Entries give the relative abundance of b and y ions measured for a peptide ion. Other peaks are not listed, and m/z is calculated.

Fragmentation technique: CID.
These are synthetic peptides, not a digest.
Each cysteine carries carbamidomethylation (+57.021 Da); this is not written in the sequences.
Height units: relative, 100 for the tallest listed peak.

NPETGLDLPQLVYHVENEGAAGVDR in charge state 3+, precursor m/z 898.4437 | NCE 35
323.169 | 5 y7^2;
341.146 | 5 b3;
442.193 | 8 b4;
446.236 | 3 y4;
499.215 | 4 b5;
517.273 | 4 y5;
588.310 | 2 y6;
612.299 | 10 b6;
627.297 | 5 y12^2;
645.331 | 9 y7;
708.829 | 17 y13^2;
727.326 | 10 b7;
758.363 | 7 y14^2;
774.374 | 4 y8;
789.402 | 2 b14^2;
814.905 | 5 y15^2;
838.936 | 2 b15^2;
840.410 | 15 b8;
878.934 | 2 y16^2;
888.417 | 12 y9;
927.461 | 100 y17^2;
937.463 | 6 b9;
984.003 | 53 y18^2;
1017.460 | 11 y10;
1025.000 | 2 b18^2;
1041.516 | 88 y19^2;
1065.521 | 3 b10;
1089.029 | 2 b20^2;
1098.058 | 31 y20^2;
1116.528 | 8 y11;
1124.548 | 3 b21^2;
1126.569 | 95 y21^2;
1177.093 | 95 y22^2;
1178.605 | 46 b11;
1202.593 | 1 b23^2;
1241.614 | 16 y23^2;
1253.587 | 5 y12;
1260.106 | 2 b24^2;
1277.674 | 3 b12;
1416.650 | 5 y13;
1515.719 | 2 y14

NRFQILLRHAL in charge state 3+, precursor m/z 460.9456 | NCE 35
203.139 | 5 y2;
248.653 | 2 y4^2;
271.151 | 2 b2;
273.643 | 4 b4^2;
305.195 | 7 y5^2;
330.185 | 7 b5^2;
340.198 | 6 y3;
361.737 | 14 y6^2;
386.727 | 6 b6^2;
418.220 | 15 b3;
443.269 | 36 b7^2;
496.299 | 11 y4;
521.319 | 16 b8^2;
546.278 | 24 b4;
555.843 | 2 y9^2;
589.849 | 100 b9^2;
609.383 | 42 y5;
625.367 | 42 b10^2;
633.893 | 55 y10^2;
659.362 | 22 b5;
722.467 | 17 y6;
772.446 | 4 b6;
835.551 | 3 y7

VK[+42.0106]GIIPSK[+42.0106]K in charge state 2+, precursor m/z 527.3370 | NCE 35
270.181 | 32 b2;
327.203 | 10 b3;
369.231 | 1 b7^2;
404.250 | 2 y3;
440.287 | 24 b4;
454.284 | 5 b8^2;
477.803 | 19 y8^2;
501.303 | 64 y4;
553.371 | 25 b5;
614.387 | 33 y5;
727.471 | 7 y6;
784.493 | 100 y7;
907.561 | 4 b8;
954.598 | 1 y8

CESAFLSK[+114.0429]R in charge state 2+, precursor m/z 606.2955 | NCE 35
175.119 | 3 y1;
290.081 | 30 b2;
377.113 | 21 b3;
382.724 | 3 y5^2;
417.257 | 22 y2;
418.243 | 6 y6^2;
448.150 | 11 b4;
461.759 | 6 y7^2;
504.289 | 100 y3;
519.240 | 2 b8^2;
526.280 | 2 y8^2;
595.218 | 14 b5;
617.373 | 82 y4;
708.302 | 12 b6;
764.441 | 80 y5;
795.334 | 3 b7;
835.478 | 30 y6;
922.510 | 79 y7;
1037.472 | 7 b8;
1051.553 | 2 y8

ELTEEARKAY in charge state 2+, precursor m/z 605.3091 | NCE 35
182.081 | 7 y1;
243.134 | 9 b2;
253.118 | 10 y2;
344.182 | 2 b3;
369.201 | 6 y6^2;
381.213 | 10 y3;
415.206 | 1 b7^2;
433.722 | 8 y7^2;
473.224 | 6 b4;
479.254 | 7 b8^2;
484.246 | 84 y8^2;
514.772 | 100 b9^2;
537.314 | 14 y4;
540.788 | 36 y9^2;
608.352 | 8 y5;
673.304 | 3 b6;
737.394 | 40 y6;
829.405 | 11 b7;
866.437 | 28 y7;
957.500 | 17 b8;
967.484 | 43 y8;
1028.537 | 3 b9

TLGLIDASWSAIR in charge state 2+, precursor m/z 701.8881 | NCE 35
215.139 | 5 b2;
272.160 | 14 b3;
288.203 | 7 y2;
359.240 | 12 y3;
385.245 | 21 b4;
446.272 | 24 y4;
453.227 | 2 y8^2;
498.329 | 20 b5;
509.769 | 2 y9^2;
566.311 | 5 y10^2;
594.822 | 14 y11^2;
613.356 | 12 b6;
632.352 | 24 y5;
651.364 | 2 y12^2;
684.393 | 17 b7;
719.383 | 33 y6;
771.425 | 6 b8;
790.421 | 22 y7;
905.448 | 100 y8;
957.504 | 9 b9;
1018.532 | 83 y9;
1044.536 | 8 b10;
1115.573 | 5 b11;
1131.616 | 6 y10;
1188.637 | 34 y11;
1228.657 | 8 b12

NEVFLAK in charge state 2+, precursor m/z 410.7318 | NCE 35
147.113 | 3 y1;
218.150 | 7 y2;
244.093 | 39 b2;
331.234 | 8 y3;
343.161 | 14 b3;
353.710 | 1 y6^2;
478.302 | 39 y4;
490.230 | 2 b4;
577.371 | 100 y5;
603.314 | 1 b5;
674.351 | 2 b6;
706.413 | 4 y6